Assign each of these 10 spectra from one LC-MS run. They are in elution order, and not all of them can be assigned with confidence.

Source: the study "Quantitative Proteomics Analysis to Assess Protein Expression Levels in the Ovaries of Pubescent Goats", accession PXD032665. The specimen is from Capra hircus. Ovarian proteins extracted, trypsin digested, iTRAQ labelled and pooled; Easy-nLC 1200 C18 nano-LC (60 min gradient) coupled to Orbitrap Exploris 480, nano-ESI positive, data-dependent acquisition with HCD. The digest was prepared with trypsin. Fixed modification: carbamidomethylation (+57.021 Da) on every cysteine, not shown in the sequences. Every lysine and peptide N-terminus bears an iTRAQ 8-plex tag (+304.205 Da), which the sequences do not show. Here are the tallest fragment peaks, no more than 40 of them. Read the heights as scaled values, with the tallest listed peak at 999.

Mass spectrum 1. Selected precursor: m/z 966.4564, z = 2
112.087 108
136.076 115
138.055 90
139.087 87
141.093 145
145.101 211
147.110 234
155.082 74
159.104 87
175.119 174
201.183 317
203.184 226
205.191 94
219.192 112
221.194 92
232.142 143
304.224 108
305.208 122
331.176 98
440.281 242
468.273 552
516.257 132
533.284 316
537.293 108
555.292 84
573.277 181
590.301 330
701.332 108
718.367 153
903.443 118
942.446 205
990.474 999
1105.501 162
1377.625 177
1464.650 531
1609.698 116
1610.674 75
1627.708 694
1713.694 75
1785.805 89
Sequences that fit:
  YSGSQDSGQQGPGFGR, high
Formula: C74[13C]7H122N25[15N]O29; Calculated monoisotopic mass: 1930.9076 Da; Error: -4.8 ppm; Intensity explained: 61%; Bond coverage: 10 of 15
Assigned peaks:
m/z 175.119: y1
m/z 232.142: y2
m/z 533.284: y5
m/z 590.301: y6
m/z 718.367: y7
m/z 903.443: y9
m/z 990.474: y10
m/z 1105.501: y11
m/z 1377.625: y14
m/z 1464.650: y15
m/z 468.273: b1
m/z 942.446: b6
m/z 516.257: y5-NH3
m/z 573.277: y6-NH3
m/z 701.332: y7-NH3
m/z 537.293: b2-H2O
m/z 440.281: a1
m/z 155.082: int(GP)
m/z 112.087: imm. R-NH3
m/z 136.076: imm. Y

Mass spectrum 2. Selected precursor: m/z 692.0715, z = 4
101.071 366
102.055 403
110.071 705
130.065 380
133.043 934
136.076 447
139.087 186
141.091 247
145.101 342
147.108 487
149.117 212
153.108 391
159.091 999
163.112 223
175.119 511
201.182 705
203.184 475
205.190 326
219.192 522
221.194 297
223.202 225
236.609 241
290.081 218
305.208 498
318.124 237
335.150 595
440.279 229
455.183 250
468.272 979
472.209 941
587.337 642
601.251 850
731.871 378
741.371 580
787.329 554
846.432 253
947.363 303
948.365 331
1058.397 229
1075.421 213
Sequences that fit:
  YTGDKCELDQCWEHCR, high
Formula: C102[13C]14H177N33[15N]2O37S3; Calculated monoisotopic mass: 2764.2617 Da; Error: -1.7 ppm; Intensity explained: 68%; Bond coverage: 11 of 15
Assigned peaks:
m/z 175.119: y1
m/z 335.150: y2
m/z 472.209: y3
m/z 236.609: y3(2+)
m/z 601.251: y4
m/z 787.329: y5
m/z 947.363: y6
m/z 1075.421: y7
m/z 468.272: b1
m/z 741.371: b4
m/z 587.337: b5(2+)
m/z 731.871: b7(2+)
m/z 318.124: y2-NH3
m/z 455.183: y3-NH3
m/z 1058.397: y7-NH3
m/z 440.279: a1
m/z 290.081: int(CE)
m/z 101.071: imm. Q
m/z 102.055: imm. E
m/z 110.071: imm. H
m/z 133.043: imm. C(cam)
m/z 136.076: imm. Y
m/z 159.091: imm. W
m/z 948.365: y6+i

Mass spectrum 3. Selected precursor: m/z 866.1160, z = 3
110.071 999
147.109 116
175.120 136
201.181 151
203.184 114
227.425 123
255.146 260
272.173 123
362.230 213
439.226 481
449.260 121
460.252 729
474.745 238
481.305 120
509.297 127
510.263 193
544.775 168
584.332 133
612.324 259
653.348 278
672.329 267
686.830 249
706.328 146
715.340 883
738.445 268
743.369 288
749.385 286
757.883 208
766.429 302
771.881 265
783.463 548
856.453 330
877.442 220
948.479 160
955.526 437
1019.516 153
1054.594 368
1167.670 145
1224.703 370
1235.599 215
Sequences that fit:
  SGYHQAASEHGLVVIAPDTSPR, high
Formula: C106[13C]7H178N33[15N]O36; Calculated monoisotopic mass: 2595.3348 Da; Error: -3.3 ppm; Intensity explained: 77%; Bond coverage: 17 of 21
Assigned peaks:
m/z 175.120: y1
m/z 272.173: y2
m/z 460.252: y4
m/z 672.329: y6
m/z 743.369: y7
m/z 856.453: y8
m/z 955.526: y9
m/z 1054.594: y10
m/z 1167.670: y11
m/z 584.332: y11(2+)
m/z 1224.703: y12
m/z 449.260: b2
m/z 612.324: b3
m/z 749.385: b4
m/z 877.442: b5
m/z 439.226: b5(2+)
m/z 948.479: b6
m/z 474.745: b6(2+)
m/z 1019.516: b7
m/z 510.263: b7(2+)
m/z 1235.599: b9
m/z 686.830: b10(2+)
m/z 715.340: b11(2+)
m/z 771.881: b12(2+)
m/z 255.146: y2-NH3
m/z 544.775: b8-H2O(2+)
m/z 706.328: b11-H2O(2+)
m/z 110.071: imm. H

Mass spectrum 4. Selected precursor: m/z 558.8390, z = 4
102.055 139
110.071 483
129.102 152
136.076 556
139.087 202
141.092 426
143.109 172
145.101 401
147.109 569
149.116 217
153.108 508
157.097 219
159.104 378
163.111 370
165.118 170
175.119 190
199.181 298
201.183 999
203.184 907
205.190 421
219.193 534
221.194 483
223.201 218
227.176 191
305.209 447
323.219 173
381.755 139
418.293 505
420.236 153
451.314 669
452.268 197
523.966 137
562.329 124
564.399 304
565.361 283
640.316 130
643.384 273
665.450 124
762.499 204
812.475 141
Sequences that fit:
  FKEEGVRDVLK, fairly high
Formula: C80[13C]21H170N25[15N]3O27; Calculated monoisotopic mass: 2231.3406 Da; Error: -6.1 ppm; Intensity explained: 9%; Bond coverage: 3 of 10
Assigned peaks:
m/z 451.314: y1
m/z 564.399: y2
m/z 523.966: b8(3+)
m/z 102.055: imm. E

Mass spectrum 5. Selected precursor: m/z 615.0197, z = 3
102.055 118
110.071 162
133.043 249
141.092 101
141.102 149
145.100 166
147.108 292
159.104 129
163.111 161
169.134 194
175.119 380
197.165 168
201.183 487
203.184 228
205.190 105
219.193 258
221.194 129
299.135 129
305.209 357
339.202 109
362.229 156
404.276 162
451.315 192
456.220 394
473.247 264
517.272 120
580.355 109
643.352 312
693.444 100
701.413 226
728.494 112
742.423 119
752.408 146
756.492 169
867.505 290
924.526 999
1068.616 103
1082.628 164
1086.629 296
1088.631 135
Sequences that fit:
  VLFDKDVNER, fairly high
Formula: C68[13C]14H135N21[15N]2O24; Calculated monoisotopic mass: 1842.0461 Da; Error: -4.8 ppm; Intensity explained: 9%; Bond coverage: 3 of 9
Assigned peaks:
m/z 175.119: y1
m/z 517.272: y4
m/z 404.276: b1
m/z 102.055: imm. E

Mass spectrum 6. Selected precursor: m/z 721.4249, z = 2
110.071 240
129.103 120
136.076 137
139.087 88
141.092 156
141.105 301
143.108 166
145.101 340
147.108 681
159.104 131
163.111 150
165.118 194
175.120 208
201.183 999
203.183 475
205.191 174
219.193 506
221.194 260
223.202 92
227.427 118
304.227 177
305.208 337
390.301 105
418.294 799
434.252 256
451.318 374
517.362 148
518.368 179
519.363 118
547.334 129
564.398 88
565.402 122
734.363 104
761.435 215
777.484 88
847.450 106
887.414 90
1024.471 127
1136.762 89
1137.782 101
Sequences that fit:
  ELVDVMK, fairly high
Formula: C50[13C]14H112N14[15N]2O18S; Calculated monoisotopic mass: 1440.8472 Da; Error: -8.3 ppm; Intensity explained: 10%; Bond coverage: 4 of 6
Assigned peaks:
m/z 451.318: y1
m/z 434.252: b1
m/z 547.334: b2
m/z 761.435: b4

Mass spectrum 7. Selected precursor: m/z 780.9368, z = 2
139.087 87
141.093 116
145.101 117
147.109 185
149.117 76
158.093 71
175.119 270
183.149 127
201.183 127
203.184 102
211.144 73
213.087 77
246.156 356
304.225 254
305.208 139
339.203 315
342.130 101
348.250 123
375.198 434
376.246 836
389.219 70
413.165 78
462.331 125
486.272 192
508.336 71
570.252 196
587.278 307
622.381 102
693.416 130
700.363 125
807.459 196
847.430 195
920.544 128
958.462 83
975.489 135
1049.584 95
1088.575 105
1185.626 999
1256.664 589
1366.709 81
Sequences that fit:
  APLQFLPDEAR, high
Formula: C64[13C]7H113N18[15N]O20; Calculated monoisotopic mass: 1559.8614 Da; Error: -1.5 ppm; Intensity explained: 64%; Bond coverage: 9 of 10; Source protein: NADH dehydrogenase [ubiquinone] 1 subunit C2 (NDUFC2, A0A452G0F9); Species: Capra hircus
Assigned peaks:
m/z 175.119: y1
m/z 246.156: y2
m/z 375.198: y3
m/z 587.278: y5
m/z 700.363: y6
m/z 847.430: y7
m/z 975.489: y8
m/z 1088.575: y9
m/z 1185.626: y10
m/z 376.246: b1
m/z 158.093: y1-NH3
m/z 570.252: y5-NH3
m/z 958.462: y8-NH3
m/z 183.149: int(PL-CO)
m/z 211.144: int(PL)
m/z 213.087: int(PD)
m/z 339.203: int(PLQ)
m/z 342.130: int(PDE)
m/z 389.219: int(LQF)
m/z 413.165: int(PDEA)
m/z 486.272: int(PLQF)

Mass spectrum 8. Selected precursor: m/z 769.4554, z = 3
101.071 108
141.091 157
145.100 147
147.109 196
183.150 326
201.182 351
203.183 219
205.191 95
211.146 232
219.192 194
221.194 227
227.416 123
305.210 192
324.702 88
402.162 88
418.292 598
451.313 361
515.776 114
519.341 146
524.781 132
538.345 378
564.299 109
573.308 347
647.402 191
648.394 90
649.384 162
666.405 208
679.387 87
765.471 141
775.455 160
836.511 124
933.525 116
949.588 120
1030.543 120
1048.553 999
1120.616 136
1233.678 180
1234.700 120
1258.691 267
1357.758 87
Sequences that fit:
  ITQQGTDPLVLAVQSK, high
Formula: C88[13C]14H176N26[15N]2O31; Calculated monoisotopic mass: 2305.3467 Da; Error: -1.0 ppm; Intensity explained: 58%; Bond coverage: 13 of 15
Assigned peaks:
m/z 451.313: y1
m/z 538.345: y2
m/z 666.405: y3
m/z 765.471: y4
m/z 836.511: y5
m/z 949.588: y6
m/z 418.292: b1
m/z 519.341: b2
m/z 647.402: b3
m/z 775.455: b4
m/z 933.525: b6
m/z 1048.553: b7
m/z 1258.691: b9
m/z 1357.758: b10
m/z 648.394: y3-H2O
m/z 649.384: y3-NH3
m/z 324.702: y3-H2O(2+)
m/z 1030.543: b7-H2O
m/z 402.162: int(QGTD)
m/z 101.071: imm. Q
m/z 305.210: tag ion

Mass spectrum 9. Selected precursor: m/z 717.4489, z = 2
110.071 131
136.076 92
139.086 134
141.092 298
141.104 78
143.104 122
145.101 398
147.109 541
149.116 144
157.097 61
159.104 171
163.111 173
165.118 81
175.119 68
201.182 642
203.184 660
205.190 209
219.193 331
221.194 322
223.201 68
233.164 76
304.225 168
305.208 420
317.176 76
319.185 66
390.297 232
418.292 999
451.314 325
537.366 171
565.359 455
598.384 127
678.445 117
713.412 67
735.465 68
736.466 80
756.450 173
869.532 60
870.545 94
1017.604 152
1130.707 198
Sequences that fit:
  IFIGTFK, medium
  IFLGTFK, very low
The I/L forms fit the peaks equally well.
Assigned peaks under the best match:
m/z 451.314: y1
m/z 598.384: y2
m/z 756.450: y4
m/z 869.532: y5
m/z 418.292: b1
m/z 565.359: b2
m/z 678.445: b3
m/z 735.465: b4
m/z 390.297: a1
m/z 537.366: a2
m/z 305.208: tag ion

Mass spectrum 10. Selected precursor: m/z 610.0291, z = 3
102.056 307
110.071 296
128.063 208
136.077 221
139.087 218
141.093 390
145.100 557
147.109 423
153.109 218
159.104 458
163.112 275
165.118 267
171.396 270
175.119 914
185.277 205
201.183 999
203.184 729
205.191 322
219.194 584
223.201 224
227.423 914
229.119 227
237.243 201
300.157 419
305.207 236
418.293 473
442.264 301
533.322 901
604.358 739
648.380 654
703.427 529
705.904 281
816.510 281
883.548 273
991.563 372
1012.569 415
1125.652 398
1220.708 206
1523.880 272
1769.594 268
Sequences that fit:
  LDAVLEEFKR, high
Formula: C69[13C]14H138N20[15N]2O23; Calculated monoisotopic mass: 1827.0716 Da; Error: -3.3 ppm; Intensity explained: 38%; Bond coverage: 7 of 9
Assigned peaks:
m/z 175.119: y1
m/z 442.264: y4(2+)
m/z 1012.569: y5
m/z 1125.652: y6
m/z 648.380: y8(2+)
m/z 705.904: y9(2+)
m/z 418.293: b1
m/z 533.322: b2
m/z 604.358: b3
m/z 703.427: b4
m/z 816.510: b5
m/z 102.056: imm. E